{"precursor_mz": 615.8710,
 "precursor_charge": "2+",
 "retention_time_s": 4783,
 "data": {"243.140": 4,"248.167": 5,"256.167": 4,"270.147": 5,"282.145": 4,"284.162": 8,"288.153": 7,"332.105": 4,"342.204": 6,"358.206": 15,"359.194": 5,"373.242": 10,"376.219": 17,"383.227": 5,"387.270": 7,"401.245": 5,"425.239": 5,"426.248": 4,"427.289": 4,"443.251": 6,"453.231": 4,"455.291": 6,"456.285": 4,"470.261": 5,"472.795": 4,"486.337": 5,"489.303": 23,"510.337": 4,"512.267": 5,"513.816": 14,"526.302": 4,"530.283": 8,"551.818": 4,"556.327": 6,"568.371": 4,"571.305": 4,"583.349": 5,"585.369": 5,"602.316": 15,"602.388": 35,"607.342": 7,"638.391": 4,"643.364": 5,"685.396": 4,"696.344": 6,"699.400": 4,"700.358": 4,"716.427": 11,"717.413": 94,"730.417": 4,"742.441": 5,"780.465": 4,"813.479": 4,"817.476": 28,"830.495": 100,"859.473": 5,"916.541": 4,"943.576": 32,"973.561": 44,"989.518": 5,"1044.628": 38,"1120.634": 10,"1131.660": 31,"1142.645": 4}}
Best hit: VSTLLDLIQTK, probability 0.99
Molecular formula: C55H99N13O18; Bond coverage: 8 of 10; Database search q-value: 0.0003; Measured neutral mass: 1229.727 Da; Peptide ends: one end was not made by the enzyme
Interpreted peaks: b3-H2O at 270.15, b3 at 288.15, int LLD at 342.20, y3-H2O at 358.21, y3-NH3 at 359.19, a4 at 373.24, y3 at 376.22, b4-H2O at 383.23, b4 at 401.25, int TLLD at 443.25, int DLIQ at 470.26, y4 at 489.30, y9-H2O 2+ at 513.82, y5-NH3 at 585.37, y5 at 602.39, y6-H2O at 699.40, y6 at 717.41, b7 at 742.44, y7-NH3 at 813.48, y7 at 830.50, y8 at 943.58, y9 at 1044.63, y10 at 1131.66

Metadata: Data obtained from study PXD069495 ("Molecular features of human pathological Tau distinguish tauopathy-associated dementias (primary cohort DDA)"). In terms of species, the sample is from Homo sapiens. Experimental condition: material: cerebral cortex; clinical group: chronic traumatic encephalopathy; extract: sarkosyl-insoluble fraction. Proteolysis: trypsin. Acquisition instrument: timsTOF Pro.